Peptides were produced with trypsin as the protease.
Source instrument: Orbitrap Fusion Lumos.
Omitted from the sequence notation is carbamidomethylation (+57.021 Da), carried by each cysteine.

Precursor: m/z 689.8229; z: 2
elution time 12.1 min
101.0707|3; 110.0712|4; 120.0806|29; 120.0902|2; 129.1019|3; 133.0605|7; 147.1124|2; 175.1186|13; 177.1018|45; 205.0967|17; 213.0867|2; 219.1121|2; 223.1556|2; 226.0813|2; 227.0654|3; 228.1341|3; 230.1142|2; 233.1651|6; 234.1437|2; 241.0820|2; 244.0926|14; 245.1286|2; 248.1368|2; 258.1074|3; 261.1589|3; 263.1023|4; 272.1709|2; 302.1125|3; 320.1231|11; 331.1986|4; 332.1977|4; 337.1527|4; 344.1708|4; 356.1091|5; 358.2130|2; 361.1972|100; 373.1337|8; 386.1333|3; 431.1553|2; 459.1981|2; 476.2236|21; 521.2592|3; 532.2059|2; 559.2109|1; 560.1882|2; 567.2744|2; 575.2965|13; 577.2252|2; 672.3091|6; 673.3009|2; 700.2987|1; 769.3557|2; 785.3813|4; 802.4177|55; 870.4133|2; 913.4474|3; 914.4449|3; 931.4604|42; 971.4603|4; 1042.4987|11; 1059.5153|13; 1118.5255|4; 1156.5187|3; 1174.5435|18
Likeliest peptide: GFDQELNVDWR
ID confidence: 99%
Other candidates: none in contention
PTMs: none; Calculated mass: 1377.6313 Da; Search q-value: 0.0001; Neutral mass: 1377.631 Da; Order taken from the database: G1-F2, L6-N7
Assignments:
101.0707|3 [immonium Q]; 110.0712|4 [?]; 120.0806|29 [immonium F]; 120.0902|2 [?]; 129.1019|3 [?]; 133.0605|7 [?]; 147.1124|2 [?]; 175.1186|13 [y1]; 177.1018|45 [a2]; 205.0967|17 [b2]; 213.0867|2 [?]; 219.1121|2 [?]; 223.1556|2 [?]; 226.0813|2 [?]; 227.0654|3 [?]; 228.1341|3 [int LN]; 230.1142|2 [int QE-CO]; 233.1651|6 [?]; 234.1437|2 [?]; 241.0820|2 [?]; 244.0926|14 [int DQ]; 245.1286|2 [?]; 248.1368|2 [?]; 258.1074|3 [int QE]; 261.1589|3 [?]; 263.1023|4 [int FD]; 272.1709|2 [?]; 302.1125|3 [b3-H2O]; 320.1231|11 [b3]; 331.1986|4 [?]; 332.1977|4 [?]; 337.1527|4 [?]; 344.1708|4 [y2-NH3]; 356.1091|5 [?]; 358.2130|2 [?]; 361.1972|100 [y2]; 373.1337|8 [int DQE]; 386.1333|3 [?]; 431.1553|2 [b4-NH3]; 459.1981|2 [y3-NH3]; 476.2236|21 [y3]; 521.2592|3 [y8-H2O++]; 532.2059|2 [?]; 559.2109|1 [b5-H2O]; 560.1882|2 [?]; 567.2744|2 [?]; 575.2965|13 [y4]; 577.2252|2 [b5]; 672.3091|6 [?]; 673.3009|2 [?]; 700.2987|1 [?]; 769.3557|2 [?]; 785.3813|4 [?]; 802.4177|55 [y6]; 870.4133|2 [?]; 913.4474|3 [y7-H2O]; 914.4449|3 [y7-H2O 13C]; 931.4604|42 [y7]; 971.4603|4 [?]; 1042.4987|11 [y8-NH3]; 1059.5153|13 [y8]; 1118.5255|4 [?]; 1156.5187|3 [?]; 1174.5435|18 [y9]